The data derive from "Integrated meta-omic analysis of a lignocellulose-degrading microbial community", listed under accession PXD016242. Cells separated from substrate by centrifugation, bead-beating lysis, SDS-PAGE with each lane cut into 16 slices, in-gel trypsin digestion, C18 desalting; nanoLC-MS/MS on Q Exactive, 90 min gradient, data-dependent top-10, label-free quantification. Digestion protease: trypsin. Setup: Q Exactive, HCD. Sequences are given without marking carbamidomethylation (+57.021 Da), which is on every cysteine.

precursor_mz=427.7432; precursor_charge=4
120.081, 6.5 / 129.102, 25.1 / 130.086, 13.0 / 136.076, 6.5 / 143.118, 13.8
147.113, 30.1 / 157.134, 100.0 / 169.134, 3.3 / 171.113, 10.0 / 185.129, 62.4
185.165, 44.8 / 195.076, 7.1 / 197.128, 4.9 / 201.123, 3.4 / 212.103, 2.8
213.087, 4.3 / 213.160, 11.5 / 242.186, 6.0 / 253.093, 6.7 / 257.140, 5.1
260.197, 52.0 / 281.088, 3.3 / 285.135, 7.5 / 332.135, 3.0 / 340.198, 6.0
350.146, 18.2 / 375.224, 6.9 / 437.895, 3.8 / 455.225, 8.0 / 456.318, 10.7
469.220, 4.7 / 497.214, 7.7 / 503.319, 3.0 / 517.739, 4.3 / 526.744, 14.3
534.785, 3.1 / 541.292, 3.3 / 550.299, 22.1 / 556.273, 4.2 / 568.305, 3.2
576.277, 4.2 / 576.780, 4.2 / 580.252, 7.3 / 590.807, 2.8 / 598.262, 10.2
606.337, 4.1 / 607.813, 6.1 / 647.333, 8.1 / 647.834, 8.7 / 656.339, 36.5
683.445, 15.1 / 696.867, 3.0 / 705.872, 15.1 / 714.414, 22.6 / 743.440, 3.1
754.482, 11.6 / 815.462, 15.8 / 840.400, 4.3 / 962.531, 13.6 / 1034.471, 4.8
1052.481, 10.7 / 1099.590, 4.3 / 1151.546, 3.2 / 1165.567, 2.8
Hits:
1. IAIVPDHFTPNKDIK, probability 0.50
2. IALVPDHFTPNKDIK, probability 0.50
Peaks accounted for (first sequence): 147.11 -> y1, 260.20 -> y2, 375.22 -> y3, 503.32 -> y4, 714.41 -> y6, 815.46 -> y7, 962.53 -> y8, 1099.59 -> y9, 550.30 -> y9 2+, 607.81 -> y10 2+, 656.34 -> y11 2+, 437.90 -> y11 3+, 705.87 -> y12 2+, 185.13 -> b2, 129.10 -> y1-H2O, 130.09 -> y1-NH3, 242.19 -> y2-H2O, 541.29 -> y9-H2O 2+, 647.33 -> y11-H2O 2+, 696.87 -> y12-H2O 2+, 157.13 -> a2, 169.13 -> VP-CO internal, 185.17 -> IV-CO internal, 197.13 -> VP internal, 212.10 -> PN internal, 213.09 -> PD internal, 213.16 -> IV internal, 253.09 -> DH internal, 257.14 -> HF-CO internal, 285.14 -> HF internal, 340.20 -> PNK internal, 350.15 -> PDH internal, 455.23 -> PNKD internal, 497.21 -> PDHF internal, 568.31 -> PNKDI internal, 598.26 -> PDHFT internal, 120.08 -> imm(F), 647.83 -> y11-H2O 2+ iso1